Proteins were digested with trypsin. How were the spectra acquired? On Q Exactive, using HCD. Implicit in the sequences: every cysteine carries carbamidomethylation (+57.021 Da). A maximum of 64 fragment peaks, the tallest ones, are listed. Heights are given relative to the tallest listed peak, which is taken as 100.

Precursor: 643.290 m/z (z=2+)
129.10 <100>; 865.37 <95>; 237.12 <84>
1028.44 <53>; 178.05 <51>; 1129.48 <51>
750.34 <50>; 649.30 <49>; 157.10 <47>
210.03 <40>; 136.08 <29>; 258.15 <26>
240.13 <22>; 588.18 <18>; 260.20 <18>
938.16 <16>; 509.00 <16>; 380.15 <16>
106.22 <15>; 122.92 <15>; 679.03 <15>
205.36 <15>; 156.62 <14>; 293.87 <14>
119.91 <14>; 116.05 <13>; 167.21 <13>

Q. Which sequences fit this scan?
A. GVTYDTGGCDIK (99%)

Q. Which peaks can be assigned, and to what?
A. 129.10 a2 | 865.37 y8 | 1028.44 y9 | 1129.48 y10 | 750.34 y7 | 649.30 y6 | 157.10 b2 | 136.08 imm. Y | 258.15 b3 | 240.13 b3-18 | 260.20 y2 | 380.15 internal TYD

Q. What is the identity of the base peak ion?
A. You are looking at a2 at m/z 129.10, which corresponds to the first 2 residues (GV), charge 1+, minus CO.

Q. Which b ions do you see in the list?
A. b2 and b3.

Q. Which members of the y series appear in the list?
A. y2, y6, y7, y8, y9 and y10.